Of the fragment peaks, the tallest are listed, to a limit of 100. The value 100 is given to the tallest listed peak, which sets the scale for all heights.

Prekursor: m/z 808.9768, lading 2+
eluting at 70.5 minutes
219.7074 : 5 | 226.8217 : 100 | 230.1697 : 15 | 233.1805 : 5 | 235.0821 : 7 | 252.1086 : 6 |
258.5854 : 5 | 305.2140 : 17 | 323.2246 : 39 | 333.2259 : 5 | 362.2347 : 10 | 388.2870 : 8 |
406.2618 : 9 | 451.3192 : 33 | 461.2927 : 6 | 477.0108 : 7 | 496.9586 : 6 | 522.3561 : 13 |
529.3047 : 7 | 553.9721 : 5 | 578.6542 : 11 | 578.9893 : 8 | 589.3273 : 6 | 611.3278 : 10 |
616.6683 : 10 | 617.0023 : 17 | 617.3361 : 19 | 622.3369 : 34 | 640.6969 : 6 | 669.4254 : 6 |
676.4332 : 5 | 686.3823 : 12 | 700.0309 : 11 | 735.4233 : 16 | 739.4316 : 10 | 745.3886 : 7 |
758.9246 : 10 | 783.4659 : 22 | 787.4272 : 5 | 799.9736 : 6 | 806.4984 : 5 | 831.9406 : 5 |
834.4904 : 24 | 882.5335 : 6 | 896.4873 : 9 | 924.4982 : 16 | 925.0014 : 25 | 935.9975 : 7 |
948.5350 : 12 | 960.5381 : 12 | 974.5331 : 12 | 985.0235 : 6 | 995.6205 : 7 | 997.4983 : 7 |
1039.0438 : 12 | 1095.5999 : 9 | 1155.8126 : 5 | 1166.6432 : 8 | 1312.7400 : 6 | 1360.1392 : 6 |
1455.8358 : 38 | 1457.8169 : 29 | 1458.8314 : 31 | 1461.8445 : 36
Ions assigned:
305.21  tag ion
406.26  b1
451.32  y1
522.36  y2
622.34  b3
669.43  y3
735.42  b4
783.47  y4
799.97  p-18^2
806.50  a5
834.49  b5
882.53  y5
948.54  b6
995.62  y6
1095.60  b7
1166.64  b8
Proposed sequence: (tmtpro)-TTDLVNFAK(tmtpro)
Est. probability: 99%
Precursor error: -2.5 ppm | Backbone bonds with an ion: 7 of 8 | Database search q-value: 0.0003 | Protein match: histidine kinase (Bd3359, Q6MI20) | Organism: Bdellovibrio bacteriovorus

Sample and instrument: The sample material stems from Bdellovibrio bacteriovorus HD100. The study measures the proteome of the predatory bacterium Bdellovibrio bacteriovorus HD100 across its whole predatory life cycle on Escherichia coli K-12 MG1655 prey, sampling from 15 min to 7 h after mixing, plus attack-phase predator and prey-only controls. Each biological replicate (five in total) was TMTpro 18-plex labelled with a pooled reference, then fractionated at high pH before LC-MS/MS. Recorded for this sample: strain: HD100 and K-12 MG1655; material: cell pellet; genotype: wild type; medium: Ca/HEPES buffer. Proteolysis was carried out with trypsin. Data were collected on Orbitrap Fusion Lumos.